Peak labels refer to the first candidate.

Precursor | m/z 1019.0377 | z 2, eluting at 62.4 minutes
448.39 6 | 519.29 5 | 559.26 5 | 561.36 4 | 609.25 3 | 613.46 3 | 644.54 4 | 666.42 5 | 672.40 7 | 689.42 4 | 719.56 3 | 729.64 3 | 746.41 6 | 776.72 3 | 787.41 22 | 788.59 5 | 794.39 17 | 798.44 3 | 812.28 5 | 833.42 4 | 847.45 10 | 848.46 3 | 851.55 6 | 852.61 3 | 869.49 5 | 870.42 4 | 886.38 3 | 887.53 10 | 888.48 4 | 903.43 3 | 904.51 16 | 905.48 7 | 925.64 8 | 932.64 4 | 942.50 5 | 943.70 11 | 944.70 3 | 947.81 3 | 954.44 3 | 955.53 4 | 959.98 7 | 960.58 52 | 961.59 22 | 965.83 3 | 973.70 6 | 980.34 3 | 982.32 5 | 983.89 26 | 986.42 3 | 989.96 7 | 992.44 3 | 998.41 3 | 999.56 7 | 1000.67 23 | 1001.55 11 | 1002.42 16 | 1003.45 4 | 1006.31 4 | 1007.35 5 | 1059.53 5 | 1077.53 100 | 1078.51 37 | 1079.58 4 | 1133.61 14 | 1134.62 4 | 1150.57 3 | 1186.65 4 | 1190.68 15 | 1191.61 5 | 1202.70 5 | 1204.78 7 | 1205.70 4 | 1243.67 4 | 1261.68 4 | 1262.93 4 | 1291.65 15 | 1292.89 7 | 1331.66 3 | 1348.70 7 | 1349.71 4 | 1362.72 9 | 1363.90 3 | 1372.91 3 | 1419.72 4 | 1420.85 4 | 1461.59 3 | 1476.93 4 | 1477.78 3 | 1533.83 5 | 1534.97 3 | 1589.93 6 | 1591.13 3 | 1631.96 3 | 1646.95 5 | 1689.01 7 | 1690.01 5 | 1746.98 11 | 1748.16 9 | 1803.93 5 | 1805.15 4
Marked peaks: 519.29 [y4] | 666.42 [y5] | 672.40 [b6-NH3] | 689.42 [b6] | 794.39 [y6] | 833.42 [y7-H2O] | 847.45 [b8] | 848.46 [b8 13C] | 851.55 [y7] | 852.61 [y7 13C] | 942.50 [b9-H2O] | 960.58 [b9] | 961.59 [b9 13C] | 1059.53 [y9-H2O] | 1077.53 [y9] | 1078.51 [y9 13C] | 1186.65 [b11] | 1190.68 [y10] | 1191.61 [y10 13C] | 1261.68 [y11] | 1331.66 [y12-NH3] | 1348.70 [y12] | 1349.71 [y12 13C] | 1419.72 [y13] | 1420.85 [y13 13C] | 1533.83 [y14] | 1534.97 [y14 13C] | 1631.96 [b15] | 1646.95 [y15] | 1803.93 [b16]
Sequence: YKVLNASAIPEGQFID(+57.02)SK
Confidence: 0.60
Alternatives: YKVLNASAIPEGQFIDSK(+57.02) (0.05)
Same sequence; the site is what is uncertain.
Neutral mass: 2036.061 Da

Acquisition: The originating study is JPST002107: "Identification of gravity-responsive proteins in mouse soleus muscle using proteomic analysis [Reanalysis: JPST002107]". Source species: Mus musculus. The sample: strain: C57BL/6J; material: soleus muscle; treatment: hindlimb unloading. Proteins were proteolysed with trypsin. MS used: LTQ Orbitrap Elite. Fragment m/z values are accurate only to about 0.5.